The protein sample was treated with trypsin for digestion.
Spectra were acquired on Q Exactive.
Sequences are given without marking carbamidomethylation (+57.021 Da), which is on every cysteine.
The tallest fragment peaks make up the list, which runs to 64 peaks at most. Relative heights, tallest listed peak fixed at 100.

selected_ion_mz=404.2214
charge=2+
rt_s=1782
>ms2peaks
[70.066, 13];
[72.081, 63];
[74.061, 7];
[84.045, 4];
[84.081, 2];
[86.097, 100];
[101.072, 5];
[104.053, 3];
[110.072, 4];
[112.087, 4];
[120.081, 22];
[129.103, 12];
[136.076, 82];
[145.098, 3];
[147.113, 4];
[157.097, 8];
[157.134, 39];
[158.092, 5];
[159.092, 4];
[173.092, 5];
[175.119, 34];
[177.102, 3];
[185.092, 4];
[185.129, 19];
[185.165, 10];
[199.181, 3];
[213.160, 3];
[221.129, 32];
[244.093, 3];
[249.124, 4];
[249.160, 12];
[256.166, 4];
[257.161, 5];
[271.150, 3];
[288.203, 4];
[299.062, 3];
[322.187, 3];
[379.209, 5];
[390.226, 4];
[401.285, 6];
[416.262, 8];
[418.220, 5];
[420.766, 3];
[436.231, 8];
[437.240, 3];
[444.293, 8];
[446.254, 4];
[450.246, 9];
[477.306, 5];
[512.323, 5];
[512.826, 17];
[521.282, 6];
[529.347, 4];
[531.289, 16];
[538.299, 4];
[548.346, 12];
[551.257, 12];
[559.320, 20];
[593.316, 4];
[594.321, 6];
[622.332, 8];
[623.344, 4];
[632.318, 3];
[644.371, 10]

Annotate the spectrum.
72.081 is immonium V | 175.119 is y1 | 221.129 is a2 | 120.081 is immonium F | 559.320 is y5 | 444.293 is y4 | 74.061 is a1 | 158.092 is y1-NH3 | 257.161 is y2-NH3 | 112.087 is immonium R-NH3 | 249.124 is b2

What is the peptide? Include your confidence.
{"TFDAVVR": "95%"}

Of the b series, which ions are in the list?
b2.

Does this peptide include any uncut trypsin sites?
Missed sites: 0.

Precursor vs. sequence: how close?
The expected m/z is 404.2216, making the error -0.5 ppm.

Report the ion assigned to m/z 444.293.
The peak at m/z 444.293 is assigned to y4, which represents the last 4 residues (AVVR), charge 1+.